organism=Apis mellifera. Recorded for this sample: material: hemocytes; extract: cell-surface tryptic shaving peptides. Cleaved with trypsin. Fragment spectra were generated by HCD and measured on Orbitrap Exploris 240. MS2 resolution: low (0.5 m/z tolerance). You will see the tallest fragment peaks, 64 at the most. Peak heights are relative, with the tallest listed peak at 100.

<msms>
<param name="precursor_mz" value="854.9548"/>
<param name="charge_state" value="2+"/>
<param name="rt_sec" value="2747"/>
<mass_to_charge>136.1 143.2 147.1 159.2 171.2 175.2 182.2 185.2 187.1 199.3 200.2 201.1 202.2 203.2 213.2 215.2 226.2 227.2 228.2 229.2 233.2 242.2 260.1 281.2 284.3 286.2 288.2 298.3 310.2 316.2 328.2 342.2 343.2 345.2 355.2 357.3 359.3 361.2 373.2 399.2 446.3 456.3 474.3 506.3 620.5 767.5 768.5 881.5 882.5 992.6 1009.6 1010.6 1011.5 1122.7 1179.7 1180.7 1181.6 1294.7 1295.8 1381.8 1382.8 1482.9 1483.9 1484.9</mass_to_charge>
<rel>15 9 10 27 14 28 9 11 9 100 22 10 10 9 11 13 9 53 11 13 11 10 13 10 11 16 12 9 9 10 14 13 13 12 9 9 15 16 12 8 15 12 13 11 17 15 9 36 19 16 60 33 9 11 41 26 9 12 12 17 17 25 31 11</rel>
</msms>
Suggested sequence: IITSDGIQNFNFALR
Probability correct: 99%
Calculated monoisotopic mass: 1707.8944 Da
Precursor mass error: +0.4 ppm
Matched intensity: 56%
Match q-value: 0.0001
Species: Apis mellifera
Observed mass: 1707.895 Da
Order not fixed by the main ion series: none
Ion assignments: y1 (175.2), y2 (288.2), y3 (359.3), y4 (506.3), y5 (620.5), y6 (767.5), y7 (881.5), y8 (1009.6), y9 (1122.7), y10 (1179.7), y11 (1294.7), y12 (1381.8), y13 (1482.9), b2 (227.2), b3 (328.2), y3-NH3 (342.2), y8-NH3 (992.6), b3-H2O (310.2), a2 (199.3), y6 M+1 (768.5), y7 M+1 (882.5), y8 M+1 (1010.6), y10 M+1 (1180.7), y11 M+1 (1295.8), y12 M+1 (1382.8)